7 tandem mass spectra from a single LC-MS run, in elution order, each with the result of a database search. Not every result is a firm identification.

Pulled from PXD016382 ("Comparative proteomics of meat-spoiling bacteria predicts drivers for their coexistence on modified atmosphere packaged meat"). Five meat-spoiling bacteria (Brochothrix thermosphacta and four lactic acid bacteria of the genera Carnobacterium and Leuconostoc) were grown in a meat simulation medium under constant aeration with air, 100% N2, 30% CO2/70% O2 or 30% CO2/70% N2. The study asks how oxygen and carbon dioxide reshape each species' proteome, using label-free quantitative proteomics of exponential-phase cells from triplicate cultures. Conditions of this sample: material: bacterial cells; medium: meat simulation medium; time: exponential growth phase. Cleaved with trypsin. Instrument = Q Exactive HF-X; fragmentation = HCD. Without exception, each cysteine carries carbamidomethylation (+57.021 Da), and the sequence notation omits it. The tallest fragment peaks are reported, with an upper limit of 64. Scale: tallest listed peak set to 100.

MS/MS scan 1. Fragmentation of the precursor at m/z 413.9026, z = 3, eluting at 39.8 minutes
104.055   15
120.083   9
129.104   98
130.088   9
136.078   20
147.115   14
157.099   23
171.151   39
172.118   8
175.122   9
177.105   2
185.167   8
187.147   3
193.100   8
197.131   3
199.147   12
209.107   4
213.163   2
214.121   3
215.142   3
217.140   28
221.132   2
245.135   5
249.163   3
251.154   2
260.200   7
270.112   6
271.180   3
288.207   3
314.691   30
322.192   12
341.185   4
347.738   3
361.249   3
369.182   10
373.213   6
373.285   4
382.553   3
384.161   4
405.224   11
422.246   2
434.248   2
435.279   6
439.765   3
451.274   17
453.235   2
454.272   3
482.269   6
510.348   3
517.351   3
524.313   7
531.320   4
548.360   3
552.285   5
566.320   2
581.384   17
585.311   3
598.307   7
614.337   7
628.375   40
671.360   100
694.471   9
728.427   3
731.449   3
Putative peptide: ENKPFVYTIK selected as M+1
Reliability: 80%
Not ruled out: anything else, 20%
Precursor neutral mass: 1238.686 Da (M+1 peak)
Identified fragments:
y1-H2O: 129.104
Imm-Y: 136.078
y1: 147.115
y1-NH3: 130.088
Imm-F: 120.083
y4: 524.313
b5-H2O: 598.307
y2: 260.200
y3: 361.249

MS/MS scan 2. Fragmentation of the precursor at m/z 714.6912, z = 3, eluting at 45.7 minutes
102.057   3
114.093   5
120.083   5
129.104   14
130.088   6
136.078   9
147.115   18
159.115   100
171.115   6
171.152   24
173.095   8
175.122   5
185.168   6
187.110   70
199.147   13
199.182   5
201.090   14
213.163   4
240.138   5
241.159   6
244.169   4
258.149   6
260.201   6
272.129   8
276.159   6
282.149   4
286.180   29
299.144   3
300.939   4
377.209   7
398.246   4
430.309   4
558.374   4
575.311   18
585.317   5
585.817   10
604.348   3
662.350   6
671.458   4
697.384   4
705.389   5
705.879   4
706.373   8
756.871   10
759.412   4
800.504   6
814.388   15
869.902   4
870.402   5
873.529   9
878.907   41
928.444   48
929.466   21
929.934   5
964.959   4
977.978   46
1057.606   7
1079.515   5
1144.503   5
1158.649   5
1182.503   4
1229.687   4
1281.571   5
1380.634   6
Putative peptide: SVVVEDNYRPEFMPTTEK selected as M+1
Reliability: 99%
Not ruled out: none
Precursor neutral mass: 2141.052 Da (M+1 peak) | Residues the ladder does not order: S1-V2, N7-R9, P10-M13, P14-T15
Identified fragments:
a2: 159.115
b2: 187.110
y15(2+): 928.444
y16(2+): 977.978
y14(2+): 878.907
b3: 286.180
internal-VV-CO: 171.152
y5: 575.311
y1: 147.115
y13(2+): 814.388
y1-H2O: 129.104
internal-VV: 199.147
y12(2+): 756.871
Imm-Y: 136.078
y3: 377.209
y1-NH3: 130.088
y2: 276.159
y2-H2O: 258.149
y9: 1079.515
y14-NH3(2+): 870.402
Imm-F: 120.083
y14-H2O(2+): 869.902
Imm-E: 102.057

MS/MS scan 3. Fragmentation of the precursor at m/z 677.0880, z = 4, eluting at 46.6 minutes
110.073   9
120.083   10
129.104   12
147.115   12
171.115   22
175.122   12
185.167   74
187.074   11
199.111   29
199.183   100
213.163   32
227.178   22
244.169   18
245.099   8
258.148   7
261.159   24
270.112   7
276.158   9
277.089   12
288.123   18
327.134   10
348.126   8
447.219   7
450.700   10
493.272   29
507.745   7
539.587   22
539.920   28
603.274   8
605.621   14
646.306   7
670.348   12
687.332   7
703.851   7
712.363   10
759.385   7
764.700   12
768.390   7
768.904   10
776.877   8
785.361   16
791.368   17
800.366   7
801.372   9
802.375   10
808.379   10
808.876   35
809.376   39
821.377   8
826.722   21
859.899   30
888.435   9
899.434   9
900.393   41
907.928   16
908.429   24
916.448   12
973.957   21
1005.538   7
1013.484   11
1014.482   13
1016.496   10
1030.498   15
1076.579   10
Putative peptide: LIGETMIDIHGQNEHQELMNPER selected as M+1
Reliability: 99%
Not ruled out: none
Precursor neutral mass: 2704.323 Da (M+1 peak) | Residues the ladder does not order: G3-E4, T5-M6, G11-H15, M19-E22
Identified fragments:
a2: 199.183
y14(2+): 859.899
y15-NH3(2+) 13C: 908.429
b2: 227.178
y21(3+): 826.722
y16(2+): 973.957
internal-GET: 288.123
y13(2+): 791.368
y15-NH3(2+): 907.928
y17(2+): 1030.498
y15(2+): 916.448
y1: 175.122
y19(3+): 764.700
y8: 1016.496
y7: 888.435
Imm-H: 110.073
y6: 759.385
y17(3+): 687.332
internal-GET-H2O: 270.112
y5: 646.306

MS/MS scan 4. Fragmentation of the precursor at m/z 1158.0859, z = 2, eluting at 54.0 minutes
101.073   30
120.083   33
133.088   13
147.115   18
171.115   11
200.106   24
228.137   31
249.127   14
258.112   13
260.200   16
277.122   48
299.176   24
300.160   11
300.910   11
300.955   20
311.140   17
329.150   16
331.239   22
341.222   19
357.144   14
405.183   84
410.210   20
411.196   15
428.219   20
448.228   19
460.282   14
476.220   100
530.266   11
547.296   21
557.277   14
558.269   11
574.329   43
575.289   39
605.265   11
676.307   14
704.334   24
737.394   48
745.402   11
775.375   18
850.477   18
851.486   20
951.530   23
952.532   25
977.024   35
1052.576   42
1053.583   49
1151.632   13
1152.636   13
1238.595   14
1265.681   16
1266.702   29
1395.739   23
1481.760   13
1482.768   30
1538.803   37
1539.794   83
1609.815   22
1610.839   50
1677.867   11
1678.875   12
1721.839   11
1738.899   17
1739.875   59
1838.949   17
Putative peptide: FEQAVEAGSENVTTLYNEAIK selected as M+2
Reliability: 98%
Not ruled out: none
Protein match: Small ribosomal subunit protein bS20 (rpsT, A0A2R8A1F8) | Precursor neutral mass: 2314.157 Da (M+2 peak) | Residues the ladder does not order: F1-E2, S9-E10
Identified fragments:
b4: 476.220
b3: 405.183
y14 13C: 1539.794
y9 13C: 1053.583
y6: 737.394
b2: 277.122
y5: 574.329
y9: 1052.576
b5: 575.289
y14: 1538.803
Imm-F: 120.083
Imm-Q: 101.073
y13 13C: 1482.768
y8 13C: 952.532
b6: 704.334
internal-QA: 200.106
internal-QAV: 299.176
y8: 951.530
y3: 331.239
y15: 1609.815
a5: 547.296
internal-EQAV: 428.219
y7 13C: 851.486
a4: 448.228
y7: 850.477
y1: 147.115
b7: 775.375
internal-EQA-H2O: 311.140
y11: 1265.681
internal-EQA: 329.150
y2: 260.200
b5-H2O: 557.277
a2: 249.127
y4: 460.282
y10 13C: 1152.636
y13: 1481.760
y10: 1151.632
internal-EQ: 258.112
internal-AV: 171.115
internal-AVE: 300.160
y16-NH3: 1721.839
b5-NH3: 558.269

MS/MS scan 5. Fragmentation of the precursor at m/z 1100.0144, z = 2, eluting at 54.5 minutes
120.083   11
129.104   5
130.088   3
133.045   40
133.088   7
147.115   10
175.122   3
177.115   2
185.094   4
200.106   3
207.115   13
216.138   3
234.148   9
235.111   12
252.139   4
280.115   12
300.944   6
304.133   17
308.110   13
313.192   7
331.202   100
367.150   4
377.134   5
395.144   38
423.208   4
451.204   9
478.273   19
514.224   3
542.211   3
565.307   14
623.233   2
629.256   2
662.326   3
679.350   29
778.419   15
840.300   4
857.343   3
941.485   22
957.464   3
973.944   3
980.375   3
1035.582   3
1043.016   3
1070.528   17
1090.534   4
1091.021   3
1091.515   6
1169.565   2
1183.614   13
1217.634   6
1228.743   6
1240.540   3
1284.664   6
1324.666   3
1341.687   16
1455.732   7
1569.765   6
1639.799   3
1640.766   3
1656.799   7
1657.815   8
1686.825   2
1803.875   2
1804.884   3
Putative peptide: SFCFSNNGTLEYVNSFPSK selected as M+1
Reliability: 99%
Not ruled out: none
Precursor neutral mass: 2198.014 Da (M+1 peak) | Residues the ladder does not order: S1-F2
Identified fragments:
y3: 331.202
Imm-C(cam): 133.045
b3: 395.144
y6: 679.350
y8: 941.485
y4: 478.273
y9: 1070.528
y12: 1341.687
y7: 778.419
y5: 565.307
a2: 207.115
y10: 1183.614
internal-FC: 308.110
b2: 235.111
internal-FC-CO: 280.115
Imm-F: 120.083
y1: 147.115
y2: 234.148
y15 13C: 1657.815
y3-H2O: 313.192
y15: 1656.799
y13: 1455.732
y14: 1569.765
y11: 1284.664
b3-H2O: 377.134
y1-H2O: 129.104
internal-PS: 185.094
a3: 367.150
y1-NH3: 130.088
b4: 542.211
y16 13C: 1804.884
b7: 857.343
y6-NH3: 662.326
y12-NH3: 1324.666
y17-NH3(2+): 973.944
y2-H2O: 216.138
y16: 1803.875

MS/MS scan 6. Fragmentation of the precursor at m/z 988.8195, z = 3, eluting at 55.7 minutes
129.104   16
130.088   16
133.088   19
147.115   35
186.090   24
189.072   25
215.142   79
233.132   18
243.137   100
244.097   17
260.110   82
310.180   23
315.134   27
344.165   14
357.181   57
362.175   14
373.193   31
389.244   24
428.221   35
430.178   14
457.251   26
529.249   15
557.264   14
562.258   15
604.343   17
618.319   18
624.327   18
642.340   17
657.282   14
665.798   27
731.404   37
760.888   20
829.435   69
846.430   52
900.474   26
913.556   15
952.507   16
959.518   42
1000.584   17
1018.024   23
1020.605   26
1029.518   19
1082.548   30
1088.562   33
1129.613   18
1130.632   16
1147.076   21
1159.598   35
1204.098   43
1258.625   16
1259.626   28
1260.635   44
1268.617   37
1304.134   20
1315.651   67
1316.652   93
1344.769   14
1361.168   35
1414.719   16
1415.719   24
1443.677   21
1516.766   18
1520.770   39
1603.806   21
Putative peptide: IENAENEEMNRLPYTAEIDLNDLEK selected as M+1
Reliability: 99%
Not ruled out: none
Protein match: Glutamine--fructose-6-phosphate aminotransferase [isomerizing] (glmS, A0A5F0MH84) | Precursor neutral mass: 2963.437 Da (M+1 peak) | Residues the ladder does not order: I1-E2, N10-R11, P13-T15, N21-D22, L23-E24
Identified fragments:
b2: 243.137
a2: 215.142
b3: 357.181
y7: 846.430
y20(2+): 1204.098
y8: 959.518
y13: 1520.770
y6: 731.404
y21(2+): 1268.617
y10: 1159.598
b4: 428.221
y23(2+): 1361.168
y1: 147.115
y9: 1088.562
y18(2+): 1082.548
b11(2+): 665.798
internal-ENA: 315.134
internal-NA: 186.090
y3: 389.244
y17(2+): 1018.024
b12: 1443.677
y19(2+): 1147.076
y13(2+): 760.888
y22(2+): 1304.134
y5: 618.319
internal-EN: 244.097
y16(2+): 952.507
y1-H2O: 129.104
y1-NH3: 130.088
internal-PYTAE: 562.258
internal-PYT-H2O: 344.165
b5: 557.264
internal-PYT: 362.175
b11-NH3(2+): 657.282

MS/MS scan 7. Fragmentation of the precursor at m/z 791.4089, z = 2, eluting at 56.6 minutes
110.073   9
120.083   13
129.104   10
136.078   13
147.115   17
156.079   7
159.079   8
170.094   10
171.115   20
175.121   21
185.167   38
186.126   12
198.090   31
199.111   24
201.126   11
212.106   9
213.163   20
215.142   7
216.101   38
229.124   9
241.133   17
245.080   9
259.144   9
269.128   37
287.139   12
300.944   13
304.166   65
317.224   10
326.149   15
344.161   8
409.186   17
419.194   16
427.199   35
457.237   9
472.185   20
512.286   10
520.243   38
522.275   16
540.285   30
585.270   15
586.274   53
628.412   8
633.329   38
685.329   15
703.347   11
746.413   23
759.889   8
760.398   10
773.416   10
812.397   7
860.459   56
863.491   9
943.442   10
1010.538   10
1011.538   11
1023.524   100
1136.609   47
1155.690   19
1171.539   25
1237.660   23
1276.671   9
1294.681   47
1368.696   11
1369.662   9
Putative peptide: GGTAGTLYNLLTDER selected as M+1
Reliability: 99%
Not ruled out: none
Protein match: tRNA-specific adenosine deaminase (tadA, A0A5E9H613) | Precursor neutral mass: 1580.803 Da (M+1 peak) | Residues the ladder does not order: G1-T3
Identified fragments:
y8: 1023.524
y2: 304.166
y7: 860.459
y11: 1294.681
y9: 1136.609
y5: 633.329
y4: 520.243
b3: 216.101
b4-H2O: 269.128
b6-H2O: 427.199
b3-H2O: 198.090
b7-H2O: 540.285
y10: 1237.660
y6: 746.413
y1: 175.121
y3: 419.194
b5-H2O: 326.149
Imm-Y: 136.078
b4: 287.139
b8-H2O: 703.347
internal-DE: 245.080
y11-H2O: 1276.671
a4: 259.144
internal-GT: 159.079
b5: 344.161
internal-TL: 215.142